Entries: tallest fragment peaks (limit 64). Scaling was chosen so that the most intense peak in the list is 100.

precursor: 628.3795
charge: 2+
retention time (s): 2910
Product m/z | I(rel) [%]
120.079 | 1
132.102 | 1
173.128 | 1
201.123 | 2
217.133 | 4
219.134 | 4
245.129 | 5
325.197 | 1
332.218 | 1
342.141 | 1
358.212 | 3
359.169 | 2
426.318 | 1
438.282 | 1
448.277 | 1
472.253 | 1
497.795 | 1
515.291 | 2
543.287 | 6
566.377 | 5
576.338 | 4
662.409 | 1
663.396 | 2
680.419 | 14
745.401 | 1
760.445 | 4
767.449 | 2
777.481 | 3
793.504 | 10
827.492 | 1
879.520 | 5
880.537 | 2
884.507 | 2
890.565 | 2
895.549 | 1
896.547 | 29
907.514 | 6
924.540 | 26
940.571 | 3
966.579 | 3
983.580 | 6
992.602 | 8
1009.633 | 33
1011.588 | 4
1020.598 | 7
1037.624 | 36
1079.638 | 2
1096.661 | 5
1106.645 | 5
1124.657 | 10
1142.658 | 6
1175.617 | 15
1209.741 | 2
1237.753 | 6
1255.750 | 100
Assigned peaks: 132.102 [y1], 219.134 [y2], 332.218 [y3], 576.338 [y5], 325.197 [b3], 438.282 [b4], 566.377 [b5], 680.419 [b6], 924.540 [b8], 1037.624 [b9], 1124.657 [b10], 201.123 [y2-H2O], 662.409 [b6-H2O], 663.396 [b6-NH3], 760.445 [b7-NH3], 907.514 [b8-NH3], 1020.598 [b9-NH3], 1106.645 [b10-H2O], 896.547 [a8], 1009.633 [a9], 1096.661 [a10], 1255.750 [precursor], 358.212 [int(PFL)], 359.169 [int(NPF)], 472.253 [int(NPFL)], 120.079 [Imm-F]
Assignment: APRIKNPFLSL, 99%
Formula: C59H98N16O14
Calculated monoisotopic mass: 1254.7448 Da
Precursor mass error: -0.3 ppm
Share of listed intensity explained: 74%
Taxon: Homo sapiens
Order taken from the database: A1-R3, P7-F8

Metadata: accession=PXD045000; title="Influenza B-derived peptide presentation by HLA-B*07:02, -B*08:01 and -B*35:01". The sample derives from Homo sapiens. Cryomilled cell lysis, HLA-I immunoaffinity purification with W6/32, acid elution, RP-HPLC fractionation pooled into 9 pools, iRT peptides spiked; DDA LC-MS/MS on Q Exactive Plus. Conditions of this sample: strain: C1R.B*07:02; material: B-lymphoblastoid cells; genotype: transfected with HLA-B*07:02; treatment: uninfected; extract: HLA class I peptides immunopurified with W6/32 antibody; fraction: pool 3. The peptides were measured without protease digestion.